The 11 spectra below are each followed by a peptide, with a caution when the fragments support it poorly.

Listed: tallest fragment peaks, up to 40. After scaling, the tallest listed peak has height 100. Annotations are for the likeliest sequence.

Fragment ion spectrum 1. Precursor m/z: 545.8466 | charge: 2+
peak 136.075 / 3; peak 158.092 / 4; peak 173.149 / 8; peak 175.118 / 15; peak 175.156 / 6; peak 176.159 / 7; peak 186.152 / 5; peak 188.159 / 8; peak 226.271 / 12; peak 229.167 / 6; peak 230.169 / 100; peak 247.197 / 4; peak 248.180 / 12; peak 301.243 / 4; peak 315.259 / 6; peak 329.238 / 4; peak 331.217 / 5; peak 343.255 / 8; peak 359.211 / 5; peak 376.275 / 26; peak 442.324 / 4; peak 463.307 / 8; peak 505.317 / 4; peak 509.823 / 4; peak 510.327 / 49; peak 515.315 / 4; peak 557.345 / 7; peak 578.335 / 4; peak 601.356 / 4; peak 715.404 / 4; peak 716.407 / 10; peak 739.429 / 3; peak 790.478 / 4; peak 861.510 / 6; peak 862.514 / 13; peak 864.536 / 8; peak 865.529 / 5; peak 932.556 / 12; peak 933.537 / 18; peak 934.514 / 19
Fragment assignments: no assignments
Call: not identified

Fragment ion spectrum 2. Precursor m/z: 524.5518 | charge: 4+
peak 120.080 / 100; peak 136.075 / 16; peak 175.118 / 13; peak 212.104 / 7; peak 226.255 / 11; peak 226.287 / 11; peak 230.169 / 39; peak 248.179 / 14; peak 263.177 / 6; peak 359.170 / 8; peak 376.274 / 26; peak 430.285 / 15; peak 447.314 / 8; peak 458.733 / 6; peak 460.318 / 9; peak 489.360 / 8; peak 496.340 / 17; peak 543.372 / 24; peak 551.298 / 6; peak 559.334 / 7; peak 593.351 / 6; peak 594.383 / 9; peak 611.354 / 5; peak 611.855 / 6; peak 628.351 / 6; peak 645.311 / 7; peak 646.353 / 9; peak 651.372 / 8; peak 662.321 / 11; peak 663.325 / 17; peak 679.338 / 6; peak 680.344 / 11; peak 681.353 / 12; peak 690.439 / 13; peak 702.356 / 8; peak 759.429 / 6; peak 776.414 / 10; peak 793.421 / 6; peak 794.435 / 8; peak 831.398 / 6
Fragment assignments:
120.08 imm(F)
230.17 intact tag
376.27 y1+
430.29 y2-NH3+
447.31 y2+
559.33 a3+
594.38 y3+
651.37 b7++
702.36 b4+
831.40 b5+
Call: [+229.1629]-DELDELK[+229.1629]EAFAK[+229.1629]
Probability correct: 0.85
Mass error: -1.7 ppm; Backbone bonds with an ion: 6 of 11

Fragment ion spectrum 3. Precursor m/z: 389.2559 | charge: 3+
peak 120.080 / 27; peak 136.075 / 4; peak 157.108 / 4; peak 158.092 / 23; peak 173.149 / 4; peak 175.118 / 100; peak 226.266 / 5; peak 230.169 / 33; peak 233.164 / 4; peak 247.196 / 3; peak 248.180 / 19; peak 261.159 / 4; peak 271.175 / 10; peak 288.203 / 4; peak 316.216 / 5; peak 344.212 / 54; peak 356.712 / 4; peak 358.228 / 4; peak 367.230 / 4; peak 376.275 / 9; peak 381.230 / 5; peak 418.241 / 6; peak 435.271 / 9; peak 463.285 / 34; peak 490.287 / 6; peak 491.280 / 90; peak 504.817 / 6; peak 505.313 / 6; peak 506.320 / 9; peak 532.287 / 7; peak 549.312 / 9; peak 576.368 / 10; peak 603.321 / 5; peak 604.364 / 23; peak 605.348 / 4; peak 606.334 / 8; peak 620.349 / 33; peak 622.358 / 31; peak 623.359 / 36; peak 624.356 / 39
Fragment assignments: no assignments
Call: none found

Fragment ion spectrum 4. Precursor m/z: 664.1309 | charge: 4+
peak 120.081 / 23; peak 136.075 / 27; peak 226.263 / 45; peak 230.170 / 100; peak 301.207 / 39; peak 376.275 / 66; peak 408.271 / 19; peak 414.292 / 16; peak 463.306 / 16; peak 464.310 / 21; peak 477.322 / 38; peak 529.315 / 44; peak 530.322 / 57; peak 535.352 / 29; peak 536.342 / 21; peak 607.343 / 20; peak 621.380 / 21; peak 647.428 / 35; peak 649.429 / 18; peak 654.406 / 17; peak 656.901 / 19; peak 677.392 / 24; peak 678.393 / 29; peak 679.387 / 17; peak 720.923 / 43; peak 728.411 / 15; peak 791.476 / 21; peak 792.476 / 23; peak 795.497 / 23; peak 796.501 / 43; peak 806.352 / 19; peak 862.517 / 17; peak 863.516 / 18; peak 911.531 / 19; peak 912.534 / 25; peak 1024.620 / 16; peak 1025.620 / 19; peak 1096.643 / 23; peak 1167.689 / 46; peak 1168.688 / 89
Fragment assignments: no assignments
Call: no confident match

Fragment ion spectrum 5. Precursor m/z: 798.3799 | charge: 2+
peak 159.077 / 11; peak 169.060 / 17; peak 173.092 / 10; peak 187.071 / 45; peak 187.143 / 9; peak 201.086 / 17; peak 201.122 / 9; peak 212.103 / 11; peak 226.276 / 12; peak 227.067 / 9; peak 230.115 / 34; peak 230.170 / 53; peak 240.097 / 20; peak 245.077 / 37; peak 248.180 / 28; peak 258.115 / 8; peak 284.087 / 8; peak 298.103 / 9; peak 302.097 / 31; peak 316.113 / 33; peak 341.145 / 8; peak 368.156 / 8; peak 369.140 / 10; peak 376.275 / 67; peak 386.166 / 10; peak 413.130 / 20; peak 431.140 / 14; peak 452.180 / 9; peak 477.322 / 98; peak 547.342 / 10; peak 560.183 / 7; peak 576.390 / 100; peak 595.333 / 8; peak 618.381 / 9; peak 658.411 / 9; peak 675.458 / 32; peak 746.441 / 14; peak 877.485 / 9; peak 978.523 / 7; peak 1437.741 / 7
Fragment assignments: no assignments
Call: none found

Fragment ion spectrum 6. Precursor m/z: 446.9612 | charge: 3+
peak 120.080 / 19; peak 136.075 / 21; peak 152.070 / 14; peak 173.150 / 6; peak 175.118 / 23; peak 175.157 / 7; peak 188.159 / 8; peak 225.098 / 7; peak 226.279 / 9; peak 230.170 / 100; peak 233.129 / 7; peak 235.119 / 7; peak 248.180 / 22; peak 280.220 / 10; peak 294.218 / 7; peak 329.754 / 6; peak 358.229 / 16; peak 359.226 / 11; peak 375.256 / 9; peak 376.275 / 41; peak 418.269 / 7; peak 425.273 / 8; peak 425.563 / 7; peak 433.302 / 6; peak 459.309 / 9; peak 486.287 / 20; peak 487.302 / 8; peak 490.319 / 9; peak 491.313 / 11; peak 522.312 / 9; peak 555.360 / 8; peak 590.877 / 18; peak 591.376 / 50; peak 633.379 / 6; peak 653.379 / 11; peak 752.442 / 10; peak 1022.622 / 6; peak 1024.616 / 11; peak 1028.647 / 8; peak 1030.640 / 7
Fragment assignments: no assignments
Call: unidentified

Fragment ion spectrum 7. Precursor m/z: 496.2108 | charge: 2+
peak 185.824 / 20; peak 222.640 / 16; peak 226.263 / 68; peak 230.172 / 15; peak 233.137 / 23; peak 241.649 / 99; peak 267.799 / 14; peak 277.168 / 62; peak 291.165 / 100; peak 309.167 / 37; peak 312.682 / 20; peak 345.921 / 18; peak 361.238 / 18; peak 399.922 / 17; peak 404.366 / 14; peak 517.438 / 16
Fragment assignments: no assignments
Call: unknown

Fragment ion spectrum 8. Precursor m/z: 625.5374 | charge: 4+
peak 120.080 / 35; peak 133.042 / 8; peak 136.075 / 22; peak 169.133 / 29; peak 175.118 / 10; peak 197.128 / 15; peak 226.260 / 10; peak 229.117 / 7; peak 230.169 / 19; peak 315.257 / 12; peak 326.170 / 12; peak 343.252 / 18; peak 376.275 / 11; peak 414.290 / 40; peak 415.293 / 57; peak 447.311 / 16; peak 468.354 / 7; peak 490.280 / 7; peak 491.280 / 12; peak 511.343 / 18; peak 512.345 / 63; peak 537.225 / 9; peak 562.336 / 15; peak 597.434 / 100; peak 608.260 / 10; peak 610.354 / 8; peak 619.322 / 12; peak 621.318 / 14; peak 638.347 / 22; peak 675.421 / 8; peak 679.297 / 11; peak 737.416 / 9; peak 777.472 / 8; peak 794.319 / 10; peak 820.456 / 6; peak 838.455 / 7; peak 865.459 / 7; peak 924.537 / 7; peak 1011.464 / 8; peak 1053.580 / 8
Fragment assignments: no assignments
Call: unassigned

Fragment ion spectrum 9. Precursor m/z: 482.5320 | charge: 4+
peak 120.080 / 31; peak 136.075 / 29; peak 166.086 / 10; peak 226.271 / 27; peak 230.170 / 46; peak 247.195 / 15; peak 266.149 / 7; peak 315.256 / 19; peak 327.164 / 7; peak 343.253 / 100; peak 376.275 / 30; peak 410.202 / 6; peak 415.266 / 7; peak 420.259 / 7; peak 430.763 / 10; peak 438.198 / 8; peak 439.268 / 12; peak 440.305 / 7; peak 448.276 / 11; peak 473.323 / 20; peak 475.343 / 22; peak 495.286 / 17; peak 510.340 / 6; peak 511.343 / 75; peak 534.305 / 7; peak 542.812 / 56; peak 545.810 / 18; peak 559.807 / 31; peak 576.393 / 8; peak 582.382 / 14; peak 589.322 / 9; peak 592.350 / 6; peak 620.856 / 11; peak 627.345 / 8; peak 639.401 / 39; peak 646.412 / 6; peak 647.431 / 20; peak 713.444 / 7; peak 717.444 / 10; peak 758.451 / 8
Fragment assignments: no assignments
Call: no reliable match

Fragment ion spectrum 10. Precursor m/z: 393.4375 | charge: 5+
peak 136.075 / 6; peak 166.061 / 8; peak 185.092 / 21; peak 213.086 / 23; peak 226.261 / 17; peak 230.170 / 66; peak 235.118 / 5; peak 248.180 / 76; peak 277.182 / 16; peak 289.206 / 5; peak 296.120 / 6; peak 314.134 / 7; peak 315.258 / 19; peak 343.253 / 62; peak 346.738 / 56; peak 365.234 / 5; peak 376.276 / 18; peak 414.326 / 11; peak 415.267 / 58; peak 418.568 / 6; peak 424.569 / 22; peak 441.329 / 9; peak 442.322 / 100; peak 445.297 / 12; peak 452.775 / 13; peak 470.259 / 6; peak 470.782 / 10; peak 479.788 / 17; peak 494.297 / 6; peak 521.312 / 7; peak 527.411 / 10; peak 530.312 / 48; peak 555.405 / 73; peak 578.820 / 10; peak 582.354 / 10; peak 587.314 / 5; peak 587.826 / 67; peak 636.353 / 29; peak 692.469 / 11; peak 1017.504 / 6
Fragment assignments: no assignments
Call: unidentified

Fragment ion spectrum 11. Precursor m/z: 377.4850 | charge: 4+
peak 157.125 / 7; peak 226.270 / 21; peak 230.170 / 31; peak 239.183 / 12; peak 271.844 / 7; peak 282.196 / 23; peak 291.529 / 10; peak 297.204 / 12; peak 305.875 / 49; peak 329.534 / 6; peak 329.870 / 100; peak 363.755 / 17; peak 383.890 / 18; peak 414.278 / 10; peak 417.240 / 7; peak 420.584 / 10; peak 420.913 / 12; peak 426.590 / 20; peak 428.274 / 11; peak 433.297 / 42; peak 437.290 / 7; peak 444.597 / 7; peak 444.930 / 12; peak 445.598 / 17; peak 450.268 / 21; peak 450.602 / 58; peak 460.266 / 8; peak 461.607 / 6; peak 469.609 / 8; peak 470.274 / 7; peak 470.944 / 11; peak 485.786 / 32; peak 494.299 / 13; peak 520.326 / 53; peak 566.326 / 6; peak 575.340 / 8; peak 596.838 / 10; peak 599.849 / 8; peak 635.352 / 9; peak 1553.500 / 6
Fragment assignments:
230.17 intact tag
291.53 b3+++
329.87 b4+++
363.76 b2-NH3++
428.27 b3-NH3++
433.30 y2+
485.79 b4-NH3++
494.30 b4++
520.33 y3+
566.33 b6++
635.35 y4+
Call: [+229.1629]-RK[+229.1629]EDSGK[+229.1629]
Probability correct: 0.65

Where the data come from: The specimen is from Homo sapiens. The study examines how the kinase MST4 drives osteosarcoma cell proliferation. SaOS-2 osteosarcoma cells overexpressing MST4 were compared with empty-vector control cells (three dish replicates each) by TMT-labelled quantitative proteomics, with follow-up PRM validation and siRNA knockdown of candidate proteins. Conditions of this sample: strain: SaOS-2; material: osteosarcoma cells; tmt mix: MST4 overexpression and empty vector control, three replicates each. Proteins were proteolysed with trypsin. Setup: Orbitrap Fusion, HCD.